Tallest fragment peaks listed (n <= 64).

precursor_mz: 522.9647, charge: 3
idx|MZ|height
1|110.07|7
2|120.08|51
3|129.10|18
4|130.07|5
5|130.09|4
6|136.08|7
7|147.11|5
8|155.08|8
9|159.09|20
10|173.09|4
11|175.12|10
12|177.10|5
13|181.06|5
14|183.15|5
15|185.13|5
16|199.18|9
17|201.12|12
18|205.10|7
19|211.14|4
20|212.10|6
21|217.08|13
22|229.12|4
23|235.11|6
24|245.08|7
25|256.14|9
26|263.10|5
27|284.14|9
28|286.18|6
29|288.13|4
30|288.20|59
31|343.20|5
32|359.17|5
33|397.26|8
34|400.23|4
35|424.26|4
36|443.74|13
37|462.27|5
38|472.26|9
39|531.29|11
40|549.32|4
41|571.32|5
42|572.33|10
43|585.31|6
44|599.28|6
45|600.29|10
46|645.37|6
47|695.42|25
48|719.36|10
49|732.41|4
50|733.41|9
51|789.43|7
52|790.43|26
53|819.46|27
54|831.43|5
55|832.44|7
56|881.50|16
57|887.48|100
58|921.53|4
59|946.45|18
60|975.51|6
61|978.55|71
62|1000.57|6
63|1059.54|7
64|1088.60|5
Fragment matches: 978.55 = y8+, 120.08 = immonium F, 695.42 = y6+, 159.09 = immonium W, 129.10 = y1-H2O+, 881.50 = y7+, 719.36 = internal-PWGQLH, 472.26 = b5-H2O+, 397.26 = y3+, 205.10 = b2+, 110.07 = immonium H, 286.18 = internal-TAL, 147.11 = y1+, 343.20 = internal-GTAL, 571.32 = b6-H2O+, 359.17 = b4-H2O+, 177.10 = a2+, 288.13 = b3-H2O+, 130.09 = y1-NH3+
Plausible peptides:
#1 FGTALVPWGQLHLK | fairly confident, 90%
Mods: none | Formula: C76H115N19O17 | Calculated monoisotopic mass: 1565.8718 Da | Precursor mass error: +0.3 ppm | Bond coverage: 6 of 13 | From protein: Queuine tRNA-ribosyltransferase catalytic subunit 1 (NEMVEDRAFT_v1g194779, A7SYI3) | Position in protein: 286-299 | Species: Nematostella vectensis | Precursor neutral mass: 1565.872 Da

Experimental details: organism=Nematostella vectensis. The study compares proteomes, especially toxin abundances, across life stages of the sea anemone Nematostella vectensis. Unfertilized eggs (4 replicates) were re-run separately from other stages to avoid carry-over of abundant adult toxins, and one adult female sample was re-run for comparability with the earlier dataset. Protease: trypsin. Instrument: Q Exactive. Processing: isotope clusters collapsed and converted to charge 1; other peaks left as measured.